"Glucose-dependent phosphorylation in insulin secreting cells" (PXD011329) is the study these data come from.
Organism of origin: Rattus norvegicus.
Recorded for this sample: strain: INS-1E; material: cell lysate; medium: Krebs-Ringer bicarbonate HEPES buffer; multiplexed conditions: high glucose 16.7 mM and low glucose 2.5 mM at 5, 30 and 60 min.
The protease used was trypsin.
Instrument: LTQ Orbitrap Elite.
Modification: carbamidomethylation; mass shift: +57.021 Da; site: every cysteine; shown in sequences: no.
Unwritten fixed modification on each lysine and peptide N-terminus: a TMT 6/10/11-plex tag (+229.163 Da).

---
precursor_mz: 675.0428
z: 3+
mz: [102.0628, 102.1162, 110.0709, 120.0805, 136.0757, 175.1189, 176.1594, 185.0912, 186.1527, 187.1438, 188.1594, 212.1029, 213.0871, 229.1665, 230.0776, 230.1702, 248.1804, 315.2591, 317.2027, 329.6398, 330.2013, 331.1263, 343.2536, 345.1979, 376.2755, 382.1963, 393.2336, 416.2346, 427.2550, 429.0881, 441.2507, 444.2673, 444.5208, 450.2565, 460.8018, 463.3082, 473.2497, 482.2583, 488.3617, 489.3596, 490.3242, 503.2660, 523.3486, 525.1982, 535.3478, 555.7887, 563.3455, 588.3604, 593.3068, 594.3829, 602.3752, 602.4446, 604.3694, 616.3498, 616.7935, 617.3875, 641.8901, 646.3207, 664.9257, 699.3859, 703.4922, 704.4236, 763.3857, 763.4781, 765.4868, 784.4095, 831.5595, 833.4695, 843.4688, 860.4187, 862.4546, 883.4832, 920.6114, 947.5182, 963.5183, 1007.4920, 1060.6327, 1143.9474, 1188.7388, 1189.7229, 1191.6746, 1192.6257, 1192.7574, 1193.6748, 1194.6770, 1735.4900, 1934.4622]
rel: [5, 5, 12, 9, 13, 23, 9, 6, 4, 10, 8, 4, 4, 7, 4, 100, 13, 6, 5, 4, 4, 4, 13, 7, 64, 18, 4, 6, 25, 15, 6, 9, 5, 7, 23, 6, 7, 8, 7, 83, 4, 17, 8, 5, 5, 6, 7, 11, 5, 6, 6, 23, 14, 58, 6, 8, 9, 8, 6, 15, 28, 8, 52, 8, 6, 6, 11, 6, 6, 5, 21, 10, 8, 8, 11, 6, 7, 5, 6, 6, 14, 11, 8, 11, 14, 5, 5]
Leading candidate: DASLM[+15.9949]VTNDGATILK (confidence 99%)
Calculated monoisotopic mass: 2022.1073 Da
Explained intensity: 45%
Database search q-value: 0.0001
Protein: T-complex protein 1 subunit beta (Cct2, Q5XIM9)
Protein positions: 58-72
Protein's organism: Rattus norvegicus
Neutral mass: 2022.107 Da
Annotated peaks: 230.1702 is cleaved tag | 317.2027 is a1 | 331.1263 is internal TND | 345.1979 is b1 | 376.2755 is y1 | 416.2346 is b2 | 489.3596 is y2 | 503.2660 is b3 | 588.3604 is a4 | 602.4446 is y3 | 616.3498 is b4 | 699.3859 is b5-CH4SO | 703.4922 is y4 | 763.3857 is b5 | 862.4546 is b6